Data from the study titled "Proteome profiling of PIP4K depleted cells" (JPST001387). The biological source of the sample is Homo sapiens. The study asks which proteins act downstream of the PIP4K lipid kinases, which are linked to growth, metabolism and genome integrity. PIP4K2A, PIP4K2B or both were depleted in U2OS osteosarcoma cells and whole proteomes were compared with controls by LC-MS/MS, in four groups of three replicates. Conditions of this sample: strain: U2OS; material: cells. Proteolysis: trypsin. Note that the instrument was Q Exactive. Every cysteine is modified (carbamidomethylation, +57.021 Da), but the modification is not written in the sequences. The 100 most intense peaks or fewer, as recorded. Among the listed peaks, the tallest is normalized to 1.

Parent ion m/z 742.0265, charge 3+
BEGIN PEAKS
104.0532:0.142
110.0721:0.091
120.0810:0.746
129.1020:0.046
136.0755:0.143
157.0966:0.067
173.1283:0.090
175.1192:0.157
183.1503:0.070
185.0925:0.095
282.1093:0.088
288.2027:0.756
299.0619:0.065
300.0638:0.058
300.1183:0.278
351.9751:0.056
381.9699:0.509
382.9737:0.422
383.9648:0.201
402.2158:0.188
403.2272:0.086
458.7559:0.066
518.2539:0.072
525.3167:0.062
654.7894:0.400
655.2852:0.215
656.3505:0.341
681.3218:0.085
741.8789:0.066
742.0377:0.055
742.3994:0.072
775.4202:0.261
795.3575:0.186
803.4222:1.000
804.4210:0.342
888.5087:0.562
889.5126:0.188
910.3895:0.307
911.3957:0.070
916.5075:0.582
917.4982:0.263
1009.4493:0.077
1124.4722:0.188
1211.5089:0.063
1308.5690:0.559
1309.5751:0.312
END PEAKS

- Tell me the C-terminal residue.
  R, that is, arginine.

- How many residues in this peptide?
  It has 19 residues.

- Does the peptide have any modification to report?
  The answer is no.

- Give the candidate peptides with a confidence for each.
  {"GRPITMFIPSDVDNYDDIR": 0.99}

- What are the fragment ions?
  104.05 imm M | 120.08 imm F | 136.08 imm Y | 157.10 internal PS-CO | 175.12 y1 | 185.09 internal PS | 282.11 internal PSD-H2O | 288.20 y2 | 300.12 internal PSD | 402.22 b7++ | 403.23 y3 | 458.76 b8++ | 518.25 y4 | 525.32 b5 | 654.79 y11++ | 655.29 y11++ isotope | 656.35 b6 | 681.32 y5 | 795.36 y6 | 803.42 b7 | 804.42 b7 isotope | 888.51 a8 | 889.51 a8 isotope | 910.39 y7 | 911.40 y7 isotope | 916.51 b8 | 1009.45 y8 | 1124.47 y9 | 1211.51 y10 | 1308.57 y11 | 1309.58 y11 isotope

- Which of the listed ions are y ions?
  y1, y2, y3, y4, y5, y6, y7, y8, y9, y10 and y11.

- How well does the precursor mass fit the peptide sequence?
  m/z (calc) = 742.0283; error = -2.4 ppm.

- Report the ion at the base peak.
  The annotation at m/z 803.4222 is b7, which stands for the first 7 residues (GRPITMF), charge 1+.